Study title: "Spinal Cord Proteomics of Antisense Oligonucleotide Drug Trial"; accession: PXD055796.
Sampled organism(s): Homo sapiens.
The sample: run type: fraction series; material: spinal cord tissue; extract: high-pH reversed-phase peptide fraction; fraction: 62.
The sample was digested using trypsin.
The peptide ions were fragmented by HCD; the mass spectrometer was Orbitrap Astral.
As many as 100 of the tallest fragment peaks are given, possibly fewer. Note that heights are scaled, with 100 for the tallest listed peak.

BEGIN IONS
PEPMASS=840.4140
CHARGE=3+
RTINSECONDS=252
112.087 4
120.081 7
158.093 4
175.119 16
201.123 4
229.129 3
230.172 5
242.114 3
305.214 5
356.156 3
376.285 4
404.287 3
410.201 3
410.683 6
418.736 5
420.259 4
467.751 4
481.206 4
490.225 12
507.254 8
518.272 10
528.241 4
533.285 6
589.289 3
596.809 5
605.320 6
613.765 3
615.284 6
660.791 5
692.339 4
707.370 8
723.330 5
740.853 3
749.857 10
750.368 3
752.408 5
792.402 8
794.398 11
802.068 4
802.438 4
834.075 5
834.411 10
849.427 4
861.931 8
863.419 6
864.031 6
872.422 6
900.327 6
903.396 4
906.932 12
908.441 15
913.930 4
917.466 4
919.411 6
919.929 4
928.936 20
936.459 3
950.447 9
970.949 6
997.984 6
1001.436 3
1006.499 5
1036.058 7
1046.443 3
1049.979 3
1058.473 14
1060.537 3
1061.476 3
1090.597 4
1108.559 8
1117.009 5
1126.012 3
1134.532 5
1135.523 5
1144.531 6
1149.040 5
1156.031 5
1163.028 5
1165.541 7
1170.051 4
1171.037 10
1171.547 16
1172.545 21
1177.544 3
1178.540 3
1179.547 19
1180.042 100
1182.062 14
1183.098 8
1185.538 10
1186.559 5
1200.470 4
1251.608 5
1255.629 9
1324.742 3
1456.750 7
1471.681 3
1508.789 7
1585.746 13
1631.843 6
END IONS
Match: (tmtpro)-VSGDRDENSFSLNSSISSSAR (very high)
Formula: C96[13C]7H168N30[15N]2O41 | Calculated monoisotopic mass: 2518.2220 Da | Mass error: -0.7 ppm | Bond coverage: 13 of 20 | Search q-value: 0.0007 | Stretches of unproven order: S2-D4, R5-D6, E7-N8, S17-A20
Annotated peaks:
| m/z | ion |
|---|---|
| 928.936 | y17(2+) |
| 175.119 | y1 |
| 908.441 | y9 |
| 1058.473 | y20(2+) |
| 1585.746 | y15 |
| 490.225 | y5-NH3 |
| 906.932 | b14(2+) |
| 794.398 | y8 |
| 834.411 | prec-H2O(3+) |
| 749.857 | b11(2+) |
| 1255.629 | y12 |
| 950.447 | b15(2+) |
| 507.254 | y5 |
| 1108.559 | y11 |
| 707.370 | y7 |
| 120.081 | Imm-F |
| 863.419 | b13(2+) |
| 997.984 | b16-H2O(2+) |
| 305.214 | cleaved tag |
| 376.285 | a1 |
| 802.438 | b5-NH3 |
| 467.751 | b6(2+) |
| 917.466 | b6-NH3 |
| 919.929 | y17-H2O(2+) |
| 158.093 | y1-NH3 |
| 112.087 | Imm-R-NH3 |
| 740.853 | b11-H2O(2+) |
| 404.287 | b1 |
| 589.289 | b8(2+) |
| 229.129 | y2-NH3 |
| 1049.979 | y20-NH3(2+) |